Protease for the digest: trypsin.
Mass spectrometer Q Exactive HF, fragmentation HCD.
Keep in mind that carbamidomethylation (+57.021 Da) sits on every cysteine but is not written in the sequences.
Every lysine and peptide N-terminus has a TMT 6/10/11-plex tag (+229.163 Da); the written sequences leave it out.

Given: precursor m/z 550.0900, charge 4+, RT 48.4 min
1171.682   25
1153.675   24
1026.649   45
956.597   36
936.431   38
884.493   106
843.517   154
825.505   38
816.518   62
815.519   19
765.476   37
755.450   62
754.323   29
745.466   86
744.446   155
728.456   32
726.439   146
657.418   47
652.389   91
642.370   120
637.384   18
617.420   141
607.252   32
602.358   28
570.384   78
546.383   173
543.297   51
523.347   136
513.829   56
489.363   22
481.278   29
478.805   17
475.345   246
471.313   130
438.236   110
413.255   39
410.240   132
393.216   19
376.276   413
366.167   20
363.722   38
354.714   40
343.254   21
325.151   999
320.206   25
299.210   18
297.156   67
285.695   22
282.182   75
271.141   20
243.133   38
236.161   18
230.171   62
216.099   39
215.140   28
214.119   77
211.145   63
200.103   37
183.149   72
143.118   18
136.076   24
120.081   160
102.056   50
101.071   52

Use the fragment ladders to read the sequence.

At charge 4+, a precursor m/z of 550.0900 gives a neutral mass of 2196.331 Da.

With water plus a proton (19.018) as the starting point, the y ladder from the C-terminus reads:
y1 376.276: +357.258 = K(+229.16)
y2 475.345: +99.069 = V
y3 546.383: +71.038 = A
y4 617.420: +71.037 = A
y5 745.466: +128.046 = Q
y6 816.518: +71.052 = A
y8 1026.649: +210.131 = possibly L/I + P
Last y ion to MH+: 1170.69 = a gap, not read here

The b-ion series, read from the N-terminus, with a start of 1.007 (one proton):
b1 343.254: +342.247 = L/I with the terminal +229.16
b2 471.313: +128.059 = Q
b3 570.384: +99.071 = V
b4 657.418: +87.034 = S
b5 744.446: +87.028 = S
b6 843.517: +99.071 = V
b7 956.597: +113.080 = L/I
b9 1171.682: +215.085 = possibly N + T, or Q + S

Sequence with mass gaps: LQVSSVL(215.085 Da)(210.131 Da)AQAAVK. L is written for L/I.

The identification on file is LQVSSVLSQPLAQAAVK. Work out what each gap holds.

SQ accounts for the 215.085 gap (calc. 215.091).
PL accounts for the 210.131 gap (calc. 210.137).
Its calculated mass is 2196.325 Da, and the precursor gives 2196.331.

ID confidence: almost certain
Peaks accounted for: 101.071: immonium Q, 230.171: tag ion, 271.141: internal AQA, 282.182: internal PLA, 343.254: b(1), 376.276: y(1), 410.240: internal QPLA, 471.313: b(2), 475.345: y(2), 481.278: internal PLAQA, 513.829: y(8)(2+), 546.383: y(3), 570.384: b(3), 617.420: y(4), 657.418: b(4), 726.439: b(5)-H2O, 728.456: y(5)-NH3, 744.446: b(5), 745.466: y(5), 815.519: a(6), 816.518: y(6), 825.505: b(6)-H2O, 843.517: b(6), 956.597: b(7), 1026.649: y(8), 1153.675: b(9)-H2O, 1171.682: b(9)